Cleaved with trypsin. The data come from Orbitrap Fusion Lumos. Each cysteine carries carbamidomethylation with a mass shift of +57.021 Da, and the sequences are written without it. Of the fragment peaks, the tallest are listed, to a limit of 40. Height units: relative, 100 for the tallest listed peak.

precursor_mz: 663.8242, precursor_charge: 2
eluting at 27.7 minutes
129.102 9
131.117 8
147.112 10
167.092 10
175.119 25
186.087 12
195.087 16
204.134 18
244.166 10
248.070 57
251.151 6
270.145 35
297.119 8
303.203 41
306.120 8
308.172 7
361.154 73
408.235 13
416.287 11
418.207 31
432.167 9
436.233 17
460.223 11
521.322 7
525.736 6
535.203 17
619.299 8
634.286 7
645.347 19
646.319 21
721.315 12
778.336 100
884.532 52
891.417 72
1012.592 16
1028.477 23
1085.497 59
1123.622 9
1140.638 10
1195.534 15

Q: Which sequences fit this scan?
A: LQGHLGSTDNER
Probability: 99%

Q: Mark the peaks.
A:
167.092	int(GH-28)
175.119	y1
186.087	int(QG)
195.087	int(GH)
251.151	int(HL)
308.172	int(GHL)
361.154	y6^2+
408.235	a4
418.207	y3
436.233	b4
634.286	y5
721.315	y6
778.336	y7
891.417	y8
1028.477	y9
1085.497	y10
1195.534	y11-18

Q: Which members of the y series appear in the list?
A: y1, y3, y5, y6, y7, y8, y9 and y10.

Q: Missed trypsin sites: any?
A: Count: 0.

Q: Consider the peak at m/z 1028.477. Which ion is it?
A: The peak at m/z 1028.477 comes from y9, that is, the last 9 residues (HLGSTDNER), charge 1+.